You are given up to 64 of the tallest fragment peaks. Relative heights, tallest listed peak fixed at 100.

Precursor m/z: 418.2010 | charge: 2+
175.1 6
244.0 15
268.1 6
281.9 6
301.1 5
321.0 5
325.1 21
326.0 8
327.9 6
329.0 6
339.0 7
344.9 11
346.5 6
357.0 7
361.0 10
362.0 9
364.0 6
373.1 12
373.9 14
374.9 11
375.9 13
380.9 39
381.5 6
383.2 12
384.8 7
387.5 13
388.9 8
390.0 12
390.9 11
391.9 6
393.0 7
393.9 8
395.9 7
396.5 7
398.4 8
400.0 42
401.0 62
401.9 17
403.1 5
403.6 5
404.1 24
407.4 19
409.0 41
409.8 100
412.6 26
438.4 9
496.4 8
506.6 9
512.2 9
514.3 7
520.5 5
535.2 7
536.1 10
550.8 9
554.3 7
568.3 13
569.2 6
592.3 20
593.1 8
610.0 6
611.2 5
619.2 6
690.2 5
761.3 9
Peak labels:
244.0,y3
301.1,y4
398.4,y5
535.2,b6
592.3,b7
409.0,parent-H2O(2+)
593.1,b7 13C
Matches: {"GEPGPPGPAG": 0.40, "none of these": 0.60}

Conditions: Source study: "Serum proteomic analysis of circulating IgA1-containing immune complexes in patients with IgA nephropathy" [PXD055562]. The specimen is from Homo sapiens. Recorded for this sample: material: blood serum; extract: monomeric IgA1 fraction. Digested with trypsin. The mass spectrometer was LTQ Orbitrap Velos. The fragment scans are low resolution (about ±0.5 m/z).